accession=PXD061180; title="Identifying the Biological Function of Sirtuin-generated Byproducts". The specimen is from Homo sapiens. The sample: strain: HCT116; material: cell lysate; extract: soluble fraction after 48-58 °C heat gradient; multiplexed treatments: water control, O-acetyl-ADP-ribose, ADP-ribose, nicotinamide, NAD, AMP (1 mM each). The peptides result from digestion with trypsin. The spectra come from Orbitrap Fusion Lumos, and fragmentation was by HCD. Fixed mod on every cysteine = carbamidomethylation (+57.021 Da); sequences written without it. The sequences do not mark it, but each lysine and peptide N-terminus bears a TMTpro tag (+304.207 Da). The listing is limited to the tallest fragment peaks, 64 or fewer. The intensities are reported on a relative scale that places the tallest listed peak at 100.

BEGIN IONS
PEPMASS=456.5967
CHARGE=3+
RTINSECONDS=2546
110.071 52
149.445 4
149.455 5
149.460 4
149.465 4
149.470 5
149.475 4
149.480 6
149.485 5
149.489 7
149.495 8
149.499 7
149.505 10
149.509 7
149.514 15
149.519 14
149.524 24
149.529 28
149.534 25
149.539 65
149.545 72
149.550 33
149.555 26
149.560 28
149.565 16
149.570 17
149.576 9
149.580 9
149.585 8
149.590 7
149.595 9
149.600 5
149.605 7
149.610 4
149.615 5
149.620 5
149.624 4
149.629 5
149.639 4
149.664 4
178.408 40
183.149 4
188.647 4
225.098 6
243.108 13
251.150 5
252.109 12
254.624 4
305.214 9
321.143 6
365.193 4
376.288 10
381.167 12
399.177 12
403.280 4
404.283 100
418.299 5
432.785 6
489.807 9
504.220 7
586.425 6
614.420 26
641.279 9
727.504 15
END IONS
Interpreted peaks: {"y2": 243.108, "y4": 504.220, "y5": 641.279, "y5++": 321.143, "b1": 404.283, "b3": 614.420, "b4": 727.504, "b5++": 432.785, "b6++": 489.807, "y2-H2O": 225.098, "a1": 376.288, "a3": 586.425, "internal LHN": 365.193, "internal HNF": 399.177, "imm H": 110.071, "whole tag": 305.214}
Top hit: VPLLHNFHS
Estimated confidence: high, 99%
Next best: none found
Molecular formula: C58[13C]7H99N15[15N]2O15 | Calculated monoisotopic mass: 1366.7682 Da | Backbone bonds with an ion: 6 of 8 | Neutral mass: 1366.768 Da | Termini: one end was not made by the enzyme